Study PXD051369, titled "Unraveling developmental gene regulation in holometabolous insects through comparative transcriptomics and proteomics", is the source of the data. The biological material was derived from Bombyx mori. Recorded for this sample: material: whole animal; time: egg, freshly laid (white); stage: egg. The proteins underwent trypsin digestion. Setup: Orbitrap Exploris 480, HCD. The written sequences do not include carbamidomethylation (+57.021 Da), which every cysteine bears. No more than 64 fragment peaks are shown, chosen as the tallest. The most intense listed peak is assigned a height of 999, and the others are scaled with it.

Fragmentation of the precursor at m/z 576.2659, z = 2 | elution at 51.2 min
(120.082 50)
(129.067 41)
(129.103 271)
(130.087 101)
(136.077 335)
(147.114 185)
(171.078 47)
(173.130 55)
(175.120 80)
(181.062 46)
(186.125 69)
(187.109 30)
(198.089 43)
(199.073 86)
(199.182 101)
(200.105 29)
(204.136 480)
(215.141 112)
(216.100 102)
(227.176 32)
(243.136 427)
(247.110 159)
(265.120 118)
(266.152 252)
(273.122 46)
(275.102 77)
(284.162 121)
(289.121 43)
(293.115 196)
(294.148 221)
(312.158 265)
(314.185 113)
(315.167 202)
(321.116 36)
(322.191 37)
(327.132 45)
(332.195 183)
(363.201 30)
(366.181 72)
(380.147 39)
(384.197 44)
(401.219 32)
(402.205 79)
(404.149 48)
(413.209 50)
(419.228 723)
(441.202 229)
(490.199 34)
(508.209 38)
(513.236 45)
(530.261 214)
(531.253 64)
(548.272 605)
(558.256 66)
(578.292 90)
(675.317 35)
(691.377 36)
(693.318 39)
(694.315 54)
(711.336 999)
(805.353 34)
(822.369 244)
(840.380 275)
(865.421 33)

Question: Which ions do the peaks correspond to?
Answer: y1 +K at 147.114 | y2 +G at 204.136 | y3 +Q at 332.195 | y4 +S at 419.228 | y5 +E at 548.272 | y6 +Y at 711.336 | y7 +E at 840.380 | b2 +[Gln->pyro-Glu]-QS at 199.073 | b3 +L at 312.158 | b4 +E at 441.202 | y1-18 at 129.103 | y1-17 at 130.087 | y2-18 at 186.125 | y2-17 at 187.109 | y3-18 at 314.185 | y3-17 at 315.167 | y4-18 at 401.219 | y4-17 at 402.205 | y5-18 at 530.261 | y6-17 at 694.315 | y7-18 at 822.369 | b2-18 at 181.062 | b3-18 at 294.148 | a2 at 171.078 | a3 at 284.162 | a4 at 413.209 | SQ-18 internal at 198.089 | LE-28 internal at 215.141 | SQ internal at 216.100 | LE internal at 243.136 | EY-28 internal at 265.120 | SQG internal at 273.122 | EY-18 internal at 275.102 | EY internal at 293.115 | YES internal at 380.147 | YESQ internal at 508.209 | immonium Y at 136.077

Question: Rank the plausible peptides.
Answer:
* [Gln->pyro-Glu]-QSLEYESQGK (prob. 0.99)

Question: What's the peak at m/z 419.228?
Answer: The m/z 419.228 peak is y4, meaning the last 4 residues (SQGK), charge 1+.